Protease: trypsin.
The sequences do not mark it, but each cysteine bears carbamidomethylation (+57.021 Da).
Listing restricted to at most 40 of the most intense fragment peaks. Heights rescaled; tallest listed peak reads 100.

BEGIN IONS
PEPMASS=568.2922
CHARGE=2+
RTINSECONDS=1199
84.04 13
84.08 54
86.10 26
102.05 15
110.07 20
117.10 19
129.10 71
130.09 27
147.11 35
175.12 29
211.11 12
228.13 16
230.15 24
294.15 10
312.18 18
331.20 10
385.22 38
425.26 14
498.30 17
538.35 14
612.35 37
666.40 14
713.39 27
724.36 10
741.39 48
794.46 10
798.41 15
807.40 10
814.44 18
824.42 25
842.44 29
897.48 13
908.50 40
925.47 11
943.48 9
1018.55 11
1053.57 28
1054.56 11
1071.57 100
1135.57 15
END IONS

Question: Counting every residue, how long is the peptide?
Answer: Length: 9 residues.

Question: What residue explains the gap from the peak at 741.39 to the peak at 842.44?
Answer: Observed difference: 101.05. Matching residue: threonine (T). Residue mass: 101.05.

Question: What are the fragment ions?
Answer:
147.11: y1 +K
294.15: y2 +M(ox)
385.22: b3 +RLD
498.30: b4 +I
612.35: b5 +N
741.39: b6 +E
842.44: b7 +T
129.10: y1-H2O
130.09: y1-NH3
230.15: y2-CH4SO
331.20: y3-CH4SO
724.36: b6-NH3
824.42: b7-H2O
925.47: b8-CH4SO
713.39: a6
814.44: a7
1135.57: p
84.04: imm E-H2O
84.08: imm K-NH3
86.10: imm L/I
102.05: imm E

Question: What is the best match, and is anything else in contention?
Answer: {"RLDINETM(ox)K": "almost certain"}
Probable second peptide in the scan: VQNQQLLHR, charge 2, m/z 568.32; its peaks: y1 175.12, b2 228.13, y2 312.18, y3 425.26, y4 538.35, y5 666.40, y6 794.46, y7 908.50